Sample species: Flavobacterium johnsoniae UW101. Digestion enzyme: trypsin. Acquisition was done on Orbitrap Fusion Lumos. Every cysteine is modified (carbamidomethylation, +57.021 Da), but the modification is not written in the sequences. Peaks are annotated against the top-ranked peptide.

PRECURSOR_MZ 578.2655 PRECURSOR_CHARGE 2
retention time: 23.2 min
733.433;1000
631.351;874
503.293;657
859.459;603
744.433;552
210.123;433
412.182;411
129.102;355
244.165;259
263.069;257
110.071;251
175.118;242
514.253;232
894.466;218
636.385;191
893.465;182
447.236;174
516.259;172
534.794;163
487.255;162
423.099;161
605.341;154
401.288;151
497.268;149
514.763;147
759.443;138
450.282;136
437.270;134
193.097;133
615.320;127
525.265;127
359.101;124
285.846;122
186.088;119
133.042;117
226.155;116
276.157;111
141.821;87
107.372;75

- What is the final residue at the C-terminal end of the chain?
  Lysine [K].

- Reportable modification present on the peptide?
  Yes: oxidation on M1.

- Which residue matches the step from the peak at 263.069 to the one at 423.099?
  The distance between the peaks is 160.030, which fits the residue mass of cysteine (C) with carbamidomethylation, 160.031.

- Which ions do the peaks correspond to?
  * 450.282 = y3
* 636.385 = y5
* 733.433 = y6
* 893.465 = y7
* 447.236 = y7^2
* 263.069 = b2
* 423.099 = b3
* 129.102 = y1-18
* 359.101 = b3-64
* 133.042 = immonium C(cam)

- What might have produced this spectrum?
    M(ox)DCPSVFRK | 0.98

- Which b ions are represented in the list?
  b2 and b3.